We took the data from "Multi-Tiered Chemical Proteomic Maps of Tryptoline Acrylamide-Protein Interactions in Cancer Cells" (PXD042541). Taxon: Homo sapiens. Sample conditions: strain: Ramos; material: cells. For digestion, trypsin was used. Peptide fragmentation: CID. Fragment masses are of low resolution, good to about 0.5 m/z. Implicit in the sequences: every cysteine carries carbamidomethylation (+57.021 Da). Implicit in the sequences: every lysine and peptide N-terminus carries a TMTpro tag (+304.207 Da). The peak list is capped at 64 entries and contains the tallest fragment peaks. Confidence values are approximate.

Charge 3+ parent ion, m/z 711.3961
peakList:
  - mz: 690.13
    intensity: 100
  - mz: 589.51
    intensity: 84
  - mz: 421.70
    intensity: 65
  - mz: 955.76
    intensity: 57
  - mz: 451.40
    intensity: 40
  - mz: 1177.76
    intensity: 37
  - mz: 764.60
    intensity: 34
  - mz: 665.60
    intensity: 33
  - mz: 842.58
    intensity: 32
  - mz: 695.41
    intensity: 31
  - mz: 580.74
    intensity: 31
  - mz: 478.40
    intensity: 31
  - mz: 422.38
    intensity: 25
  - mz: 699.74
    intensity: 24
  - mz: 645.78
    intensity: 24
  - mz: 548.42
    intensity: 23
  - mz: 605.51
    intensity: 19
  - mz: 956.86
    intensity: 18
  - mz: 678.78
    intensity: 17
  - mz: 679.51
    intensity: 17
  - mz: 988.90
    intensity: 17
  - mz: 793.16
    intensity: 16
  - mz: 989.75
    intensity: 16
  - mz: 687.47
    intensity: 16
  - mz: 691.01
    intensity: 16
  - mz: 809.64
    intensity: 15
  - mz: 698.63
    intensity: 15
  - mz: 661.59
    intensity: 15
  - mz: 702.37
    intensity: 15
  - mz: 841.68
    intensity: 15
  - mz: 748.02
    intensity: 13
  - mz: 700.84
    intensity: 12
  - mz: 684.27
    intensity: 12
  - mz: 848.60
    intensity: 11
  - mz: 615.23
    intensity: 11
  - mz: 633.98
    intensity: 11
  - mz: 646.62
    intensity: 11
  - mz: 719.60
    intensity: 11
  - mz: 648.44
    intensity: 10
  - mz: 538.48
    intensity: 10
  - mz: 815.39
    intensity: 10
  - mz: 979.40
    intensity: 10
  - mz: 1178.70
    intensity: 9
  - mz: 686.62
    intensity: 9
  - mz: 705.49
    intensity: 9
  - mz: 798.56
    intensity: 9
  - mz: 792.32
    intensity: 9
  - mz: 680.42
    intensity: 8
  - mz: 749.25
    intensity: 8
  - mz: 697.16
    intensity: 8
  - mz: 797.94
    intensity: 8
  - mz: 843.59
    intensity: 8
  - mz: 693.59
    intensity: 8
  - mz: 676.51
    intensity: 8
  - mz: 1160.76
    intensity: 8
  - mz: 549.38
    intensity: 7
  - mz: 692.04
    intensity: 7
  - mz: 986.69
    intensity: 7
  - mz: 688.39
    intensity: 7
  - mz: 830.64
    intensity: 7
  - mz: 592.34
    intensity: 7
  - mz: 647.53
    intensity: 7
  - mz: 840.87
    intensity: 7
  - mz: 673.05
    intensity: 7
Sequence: GETIHIPTMENGPK
Assignment confidence: 99%
Modifications: only the fixed ones; Calculated monoisotopic mass: 2131.1593 Da; Backbone bonds with an ion: 9 of 13; Protein match: Branched-chain-amino-acid aminotransferase, cytosolic (BCAT1, P54687); Position in protein: 347-360; Residues the ladder does not order: G1-T3, P7-M9
Peak annotations:
- 421.70: b5 2+
- 451.40: y1
- 478.40: b6 2+
- 548.42: y2
- 549.38: y2 13C
- 589.51: y8 2+
- 592.34: b3
- 605.51: y3
- 633.98: b9-H2O 2+
- 687.47: b4-H2O
- 688.39: b4-H2O 13C
- 698.63: b10-H2O 2+
- 705.49: b4
- 719.60: y4
- 764.60: b11 2+
- 793.16: b12 2+
- 830.64: y5-H2O
- 841.68: b13 2+
- 842.58: b5
- 843.59: b5 13C
- 848.60: y5
- 955.76: b6
- 956.86: b6 13C
- 1160.76: y8-NH3
- 1177.76: y8
- 1178.70: y8 13C